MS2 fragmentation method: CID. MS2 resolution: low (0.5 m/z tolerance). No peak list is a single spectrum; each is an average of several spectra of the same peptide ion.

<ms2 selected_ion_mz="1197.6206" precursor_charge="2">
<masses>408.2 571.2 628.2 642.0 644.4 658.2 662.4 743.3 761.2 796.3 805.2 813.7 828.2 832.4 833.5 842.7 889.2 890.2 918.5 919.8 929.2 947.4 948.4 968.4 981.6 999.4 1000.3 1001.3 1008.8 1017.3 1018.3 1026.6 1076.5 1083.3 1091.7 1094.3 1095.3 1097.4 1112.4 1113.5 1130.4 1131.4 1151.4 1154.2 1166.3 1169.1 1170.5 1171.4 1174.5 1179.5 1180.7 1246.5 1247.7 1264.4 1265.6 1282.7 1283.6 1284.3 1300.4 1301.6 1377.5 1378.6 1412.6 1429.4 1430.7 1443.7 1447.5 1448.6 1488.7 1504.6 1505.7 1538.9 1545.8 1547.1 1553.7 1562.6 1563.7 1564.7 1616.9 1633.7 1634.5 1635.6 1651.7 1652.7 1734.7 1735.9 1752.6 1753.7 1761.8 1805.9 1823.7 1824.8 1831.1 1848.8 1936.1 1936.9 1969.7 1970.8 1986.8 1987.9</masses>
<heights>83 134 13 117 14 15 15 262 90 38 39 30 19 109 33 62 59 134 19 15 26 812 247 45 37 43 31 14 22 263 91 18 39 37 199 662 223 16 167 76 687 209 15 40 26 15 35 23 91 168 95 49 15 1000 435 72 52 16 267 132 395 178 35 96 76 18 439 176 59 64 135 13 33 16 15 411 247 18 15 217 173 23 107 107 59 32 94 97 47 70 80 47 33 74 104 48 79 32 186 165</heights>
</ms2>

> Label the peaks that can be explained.
mz,ion
571.2,y(5)
642.0,y(6)
890.2,y(8)
947.4,y(9)
1094.3,y(10)
1264.4,y(12)
1377.5,y(13)
1505.7,y(14)
1562.6,y(15)
1761.8,y(17)
1848.8,y(18)
968.4,y(19)²⁺
761.2,b(7)
832.4,b(8)
889.2,b(9)
1017.3,b(10)
1130.4,b(11)
1300.4,b(13)
1447.5,b(14)
1504.6,b(15)
1651.7,b(16)
1752.6,b(17)
1823.7,b(18)
1986.8,b(19)
929.2,y(9)-H2O
1246.5,y(12)-H2O
1008.8,y(20)-H2O²⁺
999.4,b(10)-H2O
1112.4,b(11)-H2O
1170.5,b(12)-NH3
1430.7,b(14)-NH3
1734.7,b(17)-H2O
1805.9,b(18)-H2O
743.3,b(7)-H2O or y(7)
1633.7,y(16) or b(16)-H2O
833.5,b(8) iso1
948.4,y(9) iso1
1018.3,b(10) iso1
1095.3,y(10) iso1
1131.4,b(11) iso1
1171.4,b(12)-NH3 iso1
1247.7,y(12)-H2O iso1
1265.6,y(12) iso1
1301.6,b(13) iso1
1378.6,y(13) iso1
1448.6,b(14) iso1
1563.7,y(15) iso1
1652.7,b(16) iso1
1753.7,b(17) iso1
1824.8,b(18) iso1
1987.9,b(19) iso1

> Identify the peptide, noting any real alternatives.
IVFVSSQAGQLGLFGFTAYSSSK, 0.99

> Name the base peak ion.
For m/z 1264.4, the assignment is y(12): the last 12 residues (GLFGFTAYSSSK), charge 1+.

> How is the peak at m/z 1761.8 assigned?
The m/z 1761.8 peak is y(17), meaning the last 17 residues (QAGQLGLFGFTAYSSSK), charge 1+.